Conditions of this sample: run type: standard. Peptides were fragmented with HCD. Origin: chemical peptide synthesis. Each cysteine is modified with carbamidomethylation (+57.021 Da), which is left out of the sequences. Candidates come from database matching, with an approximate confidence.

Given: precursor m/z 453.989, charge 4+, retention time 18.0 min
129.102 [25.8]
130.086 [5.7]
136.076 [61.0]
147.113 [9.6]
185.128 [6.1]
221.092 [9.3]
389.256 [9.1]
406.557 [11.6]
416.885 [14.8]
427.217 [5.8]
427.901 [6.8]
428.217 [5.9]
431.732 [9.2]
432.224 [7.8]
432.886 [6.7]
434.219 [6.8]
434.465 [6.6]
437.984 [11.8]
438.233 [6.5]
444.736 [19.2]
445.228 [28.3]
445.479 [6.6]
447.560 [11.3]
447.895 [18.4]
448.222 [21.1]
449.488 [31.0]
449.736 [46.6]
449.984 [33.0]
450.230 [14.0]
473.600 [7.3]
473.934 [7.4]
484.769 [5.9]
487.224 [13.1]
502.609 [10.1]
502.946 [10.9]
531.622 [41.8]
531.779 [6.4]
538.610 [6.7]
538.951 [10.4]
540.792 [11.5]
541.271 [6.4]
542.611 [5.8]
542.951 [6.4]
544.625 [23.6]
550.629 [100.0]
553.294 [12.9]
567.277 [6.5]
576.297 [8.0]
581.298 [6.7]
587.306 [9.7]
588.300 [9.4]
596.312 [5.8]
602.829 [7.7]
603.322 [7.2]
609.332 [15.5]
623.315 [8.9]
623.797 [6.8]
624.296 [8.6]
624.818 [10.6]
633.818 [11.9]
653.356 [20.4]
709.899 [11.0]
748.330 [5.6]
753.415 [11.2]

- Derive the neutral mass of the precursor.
  By the relation M = (m/z − 1.00728) × 4, M is 1811.927 Da.

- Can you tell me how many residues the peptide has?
  16 residues.

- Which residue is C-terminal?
  That is lysine (K).

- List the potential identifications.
  YGSSLTVHQRIHTGEK 0.99

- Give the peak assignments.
  129.10 (y1-H2O); 130.09 (y1-NH3); 136.08 (imm. Y); 147.11 (y1); 221.09 (b2); 434.22 (y4); 449.49 (parent-H2O 4+); 449.74 (parent-NH3 4+); 449.98 (parent-NH3 4+ isotope); 473.60 (y12 3+); 473.93 (y12 3+ isotope); 484.77 (y8 2+); 502.61 (y13 3+); 502.95 (y13 3+ isotope); 531.62 (y14 3+); 550.63 (y15 3+); 553.29 (y9 2+); 602.83 (y10 2+); 653.36 (y11 2+); 709.90 (y12 2+); 753.42 (y13 2+)